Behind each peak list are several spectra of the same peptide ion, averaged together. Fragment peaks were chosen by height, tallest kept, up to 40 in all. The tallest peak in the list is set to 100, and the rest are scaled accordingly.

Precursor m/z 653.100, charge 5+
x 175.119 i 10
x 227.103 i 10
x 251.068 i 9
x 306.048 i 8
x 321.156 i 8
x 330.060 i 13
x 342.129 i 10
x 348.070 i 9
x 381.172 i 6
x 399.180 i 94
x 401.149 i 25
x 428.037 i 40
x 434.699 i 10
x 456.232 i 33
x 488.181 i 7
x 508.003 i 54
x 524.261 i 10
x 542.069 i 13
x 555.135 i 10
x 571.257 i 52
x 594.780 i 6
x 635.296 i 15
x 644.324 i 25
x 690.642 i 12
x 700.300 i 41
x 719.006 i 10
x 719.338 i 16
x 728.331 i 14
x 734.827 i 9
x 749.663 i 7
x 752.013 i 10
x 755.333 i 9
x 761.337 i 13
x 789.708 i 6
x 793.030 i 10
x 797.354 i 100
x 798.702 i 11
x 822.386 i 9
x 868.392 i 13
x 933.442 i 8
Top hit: NPHQHQSPLHDSSEAKPGMDSLAPEDGSHR
Reliability: 60%
Interpreted peaks: [(175.119, "y1"), (227.103, "int. PE"), (342.129, "int. PED"), (399.180, "y7²⁺"), (401.149, "int. PGMD"), (434.699, "y8²⁺"), (456.232, "y4"), (488.181, "int. PGMDS"), (571.257, "y5"), (700.300, "y6"), (734.827, "y14²⁺"), (797.354, "y7"), (798.702, "b22³⁺"), (822.386, "b23³⁺"), (868.392, "y8")]

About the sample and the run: The sample was prepared from Escherichia coli. Which fragmentation method? HCD.